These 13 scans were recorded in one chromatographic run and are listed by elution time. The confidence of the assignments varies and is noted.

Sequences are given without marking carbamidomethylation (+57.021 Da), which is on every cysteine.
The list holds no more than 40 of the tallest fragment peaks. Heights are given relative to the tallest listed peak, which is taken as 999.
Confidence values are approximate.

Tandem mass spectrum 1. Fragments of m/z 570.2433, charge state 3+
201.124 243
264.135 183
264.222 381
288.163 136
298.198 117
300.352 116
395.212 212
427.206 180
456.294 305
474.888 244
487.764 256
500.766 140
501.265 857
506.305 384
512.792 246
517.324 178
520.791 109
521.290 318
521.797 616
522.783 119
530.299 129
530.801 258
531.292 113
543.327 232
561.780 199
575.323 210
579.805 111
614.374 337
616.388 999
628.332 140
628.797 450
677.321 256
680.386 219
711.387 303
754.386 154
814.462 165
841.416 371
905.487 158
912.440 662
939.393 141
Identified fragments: 456.294: y(4) | 543.327: y(5) | 680.386: y(6) | 628.797: y(11)++ | 677.321: y(12)++ | 487.764: y(9)-H3PO4++ | 579.805: y(11)-H3PO4++ | 628.332: y(12)-H3PO4++
ID: TSS[Phospho]PPSS[Phospho]PQHSPALR
Estimated confidence: 55%
Other possibilities: TS[Phospho]SPPSS[Phospho]PQHSPALR, 25%; T[Phospho]SSPPSS[Phospho]PQHSPALR, 20%
Protein's organism: Homo sapiens

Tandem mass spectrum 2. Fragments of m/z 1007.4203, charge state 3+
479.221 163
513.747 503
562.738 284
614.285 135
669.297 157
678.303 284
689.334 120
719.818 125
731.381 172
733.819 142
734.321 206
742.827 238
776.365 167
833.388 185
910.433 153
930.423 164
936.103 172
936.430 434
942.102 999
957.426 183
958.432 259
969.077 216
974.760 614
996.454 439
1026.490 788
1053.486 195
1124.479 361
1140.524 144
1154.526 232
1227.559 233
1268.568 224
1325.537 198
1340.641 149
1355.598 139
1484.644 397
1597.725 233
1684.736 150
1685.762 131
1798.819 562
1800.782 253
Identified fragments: 689.334: b(6) | 776.365: b(7) | 833.388: b(8) | 996.454: b(9) | 1053.486: b(10) | 1154.526: b(11) | 1268.568: b(12) | 1355.598: b(13) | 678.303: b(13)++ | 1484.644: b(14) | 742.827: b(14)++ | 1597.725: b(15) | 1684.736: b(16) | 1798.819: b(17) | 731.381: y(6)-H3PO4 | 1124.479: y(9)-H3PO4 | 562.738: y(9)-H3PO4++ | 1325.537: y(11)-H3PO4 | 719.818: y(12)-H3PO4++ | 669.297: b(13)-H2O++ | 733.819: b(14)-H2O++ | 734.321: b(14)-NH3++ | 974.760: precursor-H3PO4+++
ID: RGPNYTSGYGTNSELSNPS[Phospho]ETES[Phospho]ERK
Estimated confidence: 65%
Other possibilities: RGPNYTSGYGTNSELSNPS[Phospho]ET[Phospho]ESERK, 20%; RGPNYTSGYGTNSELSNPSET[Phospho]ES[Phospho]ERK, 10%
Protein's organism: Homo sapiens

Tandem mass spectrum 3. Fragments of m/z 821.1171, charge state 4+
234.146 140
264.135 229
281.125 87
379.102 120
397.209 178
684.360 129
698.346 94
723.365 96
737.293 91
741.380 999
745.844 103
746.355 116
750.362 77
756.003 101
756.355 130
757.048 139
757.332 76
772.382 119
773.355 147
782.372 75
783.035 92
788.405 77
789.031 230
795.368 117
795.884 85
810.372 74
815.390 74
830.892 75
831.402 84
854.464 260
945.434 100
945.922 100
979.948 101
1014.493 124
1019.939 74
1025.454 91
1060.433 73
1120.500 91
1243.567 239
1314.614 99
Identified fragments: 234.146: y(2) | 397.209: y(3) | 684.360: y(6) | 741.380: y(7) | 854.464: y(8) | 1014.493: y(9) | 1243.567: y(12) | 1314.614: y(13) | 379.102: b(3) | 1019.939: b(18)++ | 723.365: y(7)-H2O | 281.125: b(3)-H3PO4
ID: NPS[Phospho]PPPPGRDKEEEEEVAGGDCIGSTVYSK
Estimated confidence: 90%
Protein's organism: Homo sapiens
Stretches of unproven order: N1-S3, P4-V17, G19-D21, S25-V27, S29-K30

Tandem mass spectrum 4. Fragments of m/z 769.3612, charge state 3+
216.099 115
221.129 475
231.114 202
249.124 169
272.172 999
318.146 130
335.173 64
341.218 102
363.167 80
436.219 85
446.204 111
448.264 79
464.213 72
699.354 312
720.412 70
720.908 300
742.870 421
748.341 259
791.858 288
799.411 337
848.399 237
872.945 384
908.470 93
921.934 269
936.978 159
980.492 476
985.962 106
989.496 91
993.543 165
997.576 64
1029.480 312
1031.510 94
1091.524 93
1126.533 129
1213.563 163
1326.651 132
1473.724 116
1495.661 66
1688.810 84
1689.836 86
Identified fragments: 272.172: y(2) | 748.341: y(12)++ | 791.858: y(13)++ | 848.399: y(14)++ | 921.934: y(15)++ | 985.962: y(17)++ | 1029.480: y(18)++ | 249.124: b(2) | 464.213: b(5) | 699.354: y(12)-H3PO4++ | 742.870: y(13)-H3PO4++ | 799.411: y(14)-H3PO4++ | 872.945: y(15)-H3PO4++ | 908.470: y(16)-H3PO4++ | 936.978: y(17)-H3PO4++ | 980.492: y(18)-H3PO4++ | 231.114: b(2)-H2O | 318.146: b(3)-H2O | 446.204: b(5)-H2O | 221.129: a(2) | 436.219: a(5) | 216.099: int. SGA | 363.167: int. SGAF
ID: FTSGAFLSPSVSVQECRT[Phospho]PR
Estimated confidence: 70%
Other possibilities: FTSGAFLSPSVS[Phospho]VQECRTPR, 10%; FTSGAFLSPS[Phospho]VSVQECRTPR, 5%
Protein's organism: Homo sapiens

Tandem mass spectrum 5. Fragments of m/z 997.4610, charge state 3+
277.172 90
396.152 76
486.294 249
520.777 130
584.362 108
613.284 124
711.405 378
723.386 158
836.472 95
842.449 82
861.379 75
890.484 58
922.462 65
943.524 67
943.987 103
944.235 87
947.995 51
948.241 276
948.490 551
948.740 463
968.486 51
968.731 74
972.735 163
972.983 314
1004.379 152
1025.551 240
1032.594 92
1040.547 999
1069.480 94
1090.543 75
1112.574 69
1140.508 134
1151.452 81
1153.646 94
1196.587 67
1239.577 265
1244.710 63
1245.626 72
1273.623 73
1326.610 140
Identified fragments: 486.294: y(4) | 711.405: y(6) | 842.449: y(7) | 1040.547: y(9) | 520.777: y(9)++ | 613.284: b(5) | 1069.480: b(9) | 1140.508: b(10) | 1239.577: b(11) | 1326.610: b(12)
ID: KEEPEPETEAVSSS[Phospho]QEIPTMPQPIEK
Estimated confidence: 55%
Other possibilities: KEEPEPETEAVSS[Phospho]SQEIPTMPQPIEK, 35%
Protein's organism: Homo sapiens

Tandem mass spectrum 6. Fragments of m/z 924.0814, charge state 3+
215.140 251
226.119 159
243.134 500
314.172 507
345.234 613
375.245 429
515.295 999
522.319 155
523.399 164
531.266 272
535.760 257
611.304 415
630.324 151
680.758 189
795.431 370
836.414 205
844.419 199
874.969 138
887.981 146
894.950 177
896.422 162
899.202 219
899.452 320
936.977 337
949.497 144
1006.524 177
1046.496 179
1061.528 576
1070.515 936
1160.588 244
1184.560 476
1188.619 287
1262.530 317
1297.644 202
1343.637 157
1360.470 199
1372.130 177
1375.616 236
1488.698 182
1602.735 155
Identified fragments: 515.295: y(5) | 630.324: y(6) | 844.419: y(8) | 1070.515: y(10) | 535.760: y(10)++ | 1184.560: y(11) | 1297.644: y(12) | 680.758: b(11)++ | 1262.530: b(11)-H3PO4 | 1375.616: b(12)-H3PO4 | 1488.698: b(13)-H3PO4 | 1602.735: b(14)-H3PO4
ID: NS[Phospho]RVTFSEDDEIINPEDVDPSVGR
Estimated confidence: 35%
Other possibilities: NSRVTFS[Phospho]EDDEIINPEDVDPSVGR, 25%; NSRVT[Phospho]FSEDDEIINPEDVDPSVGR, 25%
Protein's organism: Homo sapiens

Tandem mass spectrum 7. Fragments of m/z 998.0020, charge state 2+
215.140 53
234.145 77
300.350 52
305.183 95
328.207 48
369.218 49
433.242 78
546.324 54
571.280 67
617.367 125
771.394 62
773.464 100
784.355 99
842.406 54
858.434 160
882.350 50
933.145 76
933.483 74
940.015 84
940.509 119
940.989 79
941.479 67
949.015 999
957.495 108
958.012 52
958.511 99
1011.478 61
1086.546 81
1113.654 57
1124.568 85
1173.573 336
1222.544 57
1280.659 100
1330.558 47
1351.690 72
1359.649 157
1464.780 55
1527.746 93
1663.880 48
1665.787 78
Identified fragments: 234.145: y(2) | 305.183: y(3) | 433.242: y(4) | 546.324: y(5) | 617.367: y(6) | 773.464: y(8) | 1113.654: y(11) | 882.350: b(7) | 1222.544: b(10) | 784.355: b(7)-H3PO4 | 1011.478: b(9)-H3PO4 | 1124.568: b(10)-H3PO4 | 1280.659: b(12)-H3PO4 | 1351.690: b(13)-H3PO4 | 1464.780: b(14)-H3PO4 | 1663.880: b(16)-H3PO4 | 949.015: precursor-H3PO4++
ID: S[Phospho]NSRLEDQVIGVALQASK
Estimated confidence: 55%
Other possibilities: SNS[Phospho]RLEDQVIGVALQASK, 30%
Protein's organism: Homo sapiens

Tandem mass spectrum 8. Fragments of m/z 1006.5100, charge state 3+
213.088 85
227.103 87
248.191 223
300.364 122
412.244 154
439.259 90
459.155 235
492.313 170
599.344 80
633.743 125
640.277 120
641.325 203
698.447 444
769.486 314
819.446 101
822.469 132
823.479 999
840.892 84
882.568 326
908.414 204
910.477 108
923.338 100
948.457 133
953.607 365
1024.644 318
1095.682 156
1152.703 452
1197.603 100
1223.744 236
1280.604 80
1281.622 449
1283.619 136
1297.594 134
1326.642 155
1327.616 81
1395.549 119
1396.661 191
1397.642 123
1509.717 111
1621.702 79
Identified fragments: 698.447: y(6) | 769.486: y(7) | 882.568: y(8) | 953.607: y(9) | 1024.644: y(10) | 1095.682: y(11) | 1152.703: y(12) | 1223.744: y(13) | 599.344: b(5) | 1197.603: b(11)-H3PO4 | 1326.642: b(12)-H3PO4 | 948.457: b(18)-H3PO4++ | 227.103: int. PE | 439.259: int. PEIV
ID: IKEEVLS[Phospho]ESEAENQQAGAAALAPEIVIK
Estimated confidence: 60%
Other possibilities: IKEEVLSES[Phospho]EAENQQAGAAALAPEIVIK, 25%
Protein's organism: Homo sapiens

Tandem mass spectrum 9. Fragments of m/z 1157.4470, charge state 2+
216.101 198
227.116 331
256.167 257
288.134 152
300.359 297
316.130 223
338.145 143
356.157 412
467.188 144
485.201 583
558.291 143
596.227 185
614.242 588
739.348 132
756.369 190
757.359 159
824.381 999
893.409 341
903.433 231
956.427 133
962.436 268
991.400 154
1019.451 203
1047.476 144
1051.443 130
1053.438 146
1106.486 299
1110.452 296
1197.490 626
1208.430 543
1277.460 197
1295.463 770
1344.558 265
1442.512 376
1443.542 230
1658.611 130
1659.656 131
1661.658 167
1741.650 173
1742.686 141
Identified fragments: 227.116: y(2) | 356.157: y(3) | 485.201: y(4) | 614.242: y(5) | 824.381: y(7) | 1208.430: y(10) | 1295.463: y(11) | 256.167: b(3) | 558.291: b(6) | 338.145: y(3)-H2O | 467.188: y(4)-H2O | 596.227: y(5)-H2O | 893.409: y(8)-H3PO4 | 1053.438: y(9)-H3PO4 | 1110.452: y(10)-H3PO4 | 1197.490: y(11)-H3PO4 | 1277.460: y(11)-H2O | 1344.558: y(12)-H3PO4 | 1658.611: y(14)-H3PO4
ID: ALASNTS[Phospho]FFSGCS[Phospho]PIEEEAH
Estimated confidence: 90%
Stretches of unproven order: A1-A3, S4-T6, S7-F9, G11-S13, P14-I15, A19-H20

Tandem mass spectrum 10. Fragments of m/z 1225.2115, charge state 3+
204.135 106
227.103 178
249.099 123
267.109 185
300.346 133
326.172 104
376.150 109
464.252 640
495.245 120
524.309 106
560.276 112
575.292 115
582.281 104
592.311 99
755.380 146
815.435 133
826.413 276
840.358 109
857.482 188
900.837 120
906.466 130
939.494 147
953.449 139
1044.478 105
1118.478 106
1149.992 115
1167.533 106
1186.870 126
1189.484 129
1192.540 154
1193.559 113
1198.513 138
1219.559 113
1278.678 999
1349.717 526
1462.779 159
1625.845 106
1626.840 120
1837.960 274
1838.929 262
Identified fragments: 204.135: y(2) | 464.252: y(4) | 592.311: y(5) | 755.380: y(6) | 826.413: y(7) | 939.494: y(8) | 1278.678: y(11) | 1349.717: y(12) | 267.109: b(2) | 249.099: b(2)-H2O | 227.103: int. PE | 376.150: int. PDY | 524.309: int. PEIIA | 560.276: int. PDYIA
ID: EHM[Oxidation]M[Oxidation]DGVTTRTFCGT[Phospho]PDYIAPEIIAYQPYGK
Estimated confidence: 45%
Other possibilities: EHM[Oxidation]M[Oxidation]DGVTTRT[Phospho]FCGTPDYIAPEIIAYQPYGK, 15%; EHM[Oxidation]M[Oxidation]DGVT[Phospho]TRTFCGTPDYIAPEIIAYQPYGK, 15%; EHM[Oxidation]M[Oxidation]DGVTT[Phospho]RTFCGTPDYIAPEIIAYQPYGK, 15%
Protein's organism: Homo sapiens

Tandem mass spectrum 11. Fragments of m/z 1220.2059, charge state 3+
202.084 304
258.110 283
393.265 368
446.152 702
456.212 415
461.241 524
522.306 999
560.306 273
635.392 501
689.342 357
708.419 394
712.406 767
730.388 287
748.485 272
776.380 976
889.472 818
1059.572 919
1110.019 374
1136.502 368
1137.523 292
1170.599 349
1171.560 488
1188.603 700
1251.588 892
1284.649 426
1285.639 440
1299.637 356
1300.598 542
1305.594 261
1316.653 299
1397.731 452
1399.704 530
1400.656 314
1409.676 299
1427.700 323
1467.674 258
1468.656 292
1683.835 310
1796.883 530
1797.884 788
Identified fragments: 461.241: y(4) | 560.306: y(5) | 689.342: y(6) | 776.380: y(7) | 889.472: y(8) | 1059.572: y(10) | 1188.603: y(11) | 1316.653: y(12) | 1136.502: b(10) | 1170.599: y(11)-H2O | 1299.637: y(12)-NH3 | 1427.700: y(13)-NH3 | 1467.674: b(13)-H3PO4
ID: YTEEGKDVDVS[Phospho]VYDFEEEQQEGLLSEVNAEK
Estimated confidence: 70%
Other possibilities: YT[Phospho]EEGKDVDVSVYDFEEEQQEGLLSEVNAEK, 15%
Protein's organism: Homo sapiens

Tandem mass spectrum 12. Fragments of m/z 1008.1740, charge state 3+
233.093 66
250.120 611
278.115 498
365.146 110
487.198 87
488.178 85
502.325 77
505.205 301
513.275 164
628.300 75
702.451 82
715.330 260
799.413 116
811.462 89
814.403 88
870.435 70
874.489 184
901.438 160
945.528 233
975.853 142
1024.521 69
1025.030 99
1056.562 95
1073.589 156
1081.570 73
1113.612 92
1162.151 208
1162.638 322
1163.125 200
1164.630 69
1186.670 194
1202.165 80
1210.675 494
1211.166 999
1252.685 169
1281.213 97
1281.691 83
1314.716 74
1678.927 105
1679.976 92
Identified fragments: 502.325: y(4) | 702.451: y(6) | 874.489: y(8) | 945.528: y(9) | 1073.589: y(10) | 1186.670: y(11) | 1314.716: y(12) | 811.462: y(15)++ | 1678.927: y(16) | 1113.612: y(21)++ | 1162.151: y(22)++ | 1210.675: y(23)++ | 278.115: b(2) | 365.146: b(3) | 1056.562: y(10)-NH3 | 1202.165: y(23)-NH3++ | 505.205: b(5)-H3PO4 | 250.120: a(2)
ID: NYSGT[Phospho]PPPALHEGPPLQLQAGDTVELLK
Estimated confidence: 90%
Other possibilities: NYS[Phospho]GTPPPALHEGPPLQLQAGDTVELLK, 10%
Protein's organism: Homo sapiens
Stretches of unproven order: N1-Y2, G4-T5, P8-E12, P14-L16, G21-D22, T23-V24, E25-K28

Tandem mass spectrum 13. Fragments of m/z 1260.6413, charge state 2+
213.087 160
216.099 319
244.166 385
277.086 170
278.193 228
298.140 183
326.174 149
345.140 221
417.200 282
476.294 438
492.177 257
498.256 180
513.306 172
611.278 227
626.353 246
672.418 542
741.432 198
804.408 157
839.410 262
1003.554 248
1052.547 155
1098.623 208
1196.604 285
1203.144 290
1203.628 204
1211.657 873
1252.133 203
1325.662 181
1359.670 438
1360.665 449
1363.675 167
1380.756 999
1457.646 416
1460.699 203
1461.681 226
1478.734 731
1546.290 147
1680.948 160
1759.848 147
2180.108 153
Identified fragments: 244.166: y(2) | 611.278: y(5) | 1478.734: y(13) | 1052.547: y(19)++ | 1203.144: y(22)++ | 417.200: b(4) | 1196.604: b(12) | 513.306: y(5)-H3PO4 | 1098.623: y(10)-H3PO4 | 1363.675: y(12)-H2O | 1380.756: y(13)-H3PO4 | 1460.699: y(13)-H2O | 1461.681: y(13)-NH3 | 1680.948: y(16)-H3PO4 | 1003.554: y(19)-H3PO4++ | 298.140: b(3)-H2O | 1211.657: precursor-H3PO4++ | 1252.133: precursor-NH3++ | 213.087: int. PD | 326.174: int. PDI | 498.256: int. PDIAT | 626.353: int. PDIATK
ID: DSITPDIATKPGQPLFLDSIS[Phospho]PK
Estimated confidence: 70%
Other possibilities: DSITPDIATKPGQPLFLDS[Phospho]ISPK, 20%
Protein's organism: Homo sapiens

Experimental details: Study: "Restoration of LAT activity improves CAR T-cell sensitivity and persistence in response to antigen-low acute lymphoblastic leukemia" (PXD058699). Species of origin: Homo sapiens. Sample details: strain: Jurkat (CD22BBz CAR clone) co-incubated with NALM6; material: cells; time: 15 min co-incubation; extract: phosphopeptides (TiO2 and Fe-NTA enrichment); fraction: high pH fraction 11. The proteins were cleaved with trypsin. Spectra were acquired by HCD fragmentation; the instrument was Q Exactive HF-X.